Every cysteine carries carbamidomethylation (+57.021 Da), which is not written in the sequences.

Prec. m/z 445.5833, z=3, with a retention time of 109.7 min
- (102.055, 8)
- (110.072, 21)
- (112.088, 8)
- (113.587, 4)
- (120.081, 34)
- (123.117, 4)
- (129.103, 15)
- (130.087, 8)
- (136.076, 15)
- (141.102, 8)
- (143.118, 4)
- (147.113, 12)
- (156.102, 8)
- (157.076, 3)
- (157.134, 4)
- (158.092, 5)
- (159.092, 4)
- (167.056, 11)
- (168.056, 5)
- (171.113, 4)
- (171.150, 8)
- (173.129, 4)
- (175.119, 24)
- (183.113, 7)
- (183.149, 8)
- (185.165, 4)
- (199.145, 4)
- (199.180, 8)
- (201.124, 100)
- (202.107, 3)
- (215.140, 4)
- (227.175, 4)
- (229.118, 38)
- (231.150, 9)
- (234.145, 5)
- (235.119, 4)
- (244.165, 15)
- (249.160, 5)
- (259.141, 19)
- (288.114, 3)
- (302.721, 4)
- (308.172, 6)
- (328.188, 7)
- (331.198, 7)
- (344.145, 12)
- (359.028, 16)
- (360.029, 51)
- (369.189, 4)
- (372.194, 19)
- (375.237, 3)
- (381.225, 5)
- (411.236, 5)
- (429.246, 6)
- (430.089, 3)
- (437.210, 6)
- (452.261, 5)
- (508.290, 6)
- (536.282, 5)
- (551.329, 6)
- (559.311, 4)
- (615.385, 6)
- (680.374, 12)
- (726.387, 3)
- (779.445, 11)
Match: DIDLVVEVAHPK
Estimated probability: 99%
Mods: none; Error: +2.9 ppm; Bonds covered: 9 of 11; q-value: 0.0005; Protein: Aspartate dehydrogenase domain-containing protein (CELE_F17C8.9, C0P278); Residues: 57-68; Taxon: Caenorhabditis elegans; Residues whose order the peaks leave open: D1-I2, L4-V5
Matched peaks: 201.124: a2; 229.118: b2; 110.072: imm. H; 244.165: y2; 129.103: y1-18; 147.113: y1; 344.145: b3; 680.374: y6; 779.445: y7; 102.055: imm. E; 130.087: y1-17; 328.188: internal DLV; 551.329: y5; 308.172: internal VAH; 452.261: y4; 381.225: y3

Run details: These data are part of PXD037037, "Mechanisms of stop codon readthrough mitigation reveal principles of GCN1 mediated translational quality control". Species listed for the study: Caenorhabditis elegans and Homo sapiens. The protease used was trypsin. Instrument: Q Exactive HF; fragmentation: HCD.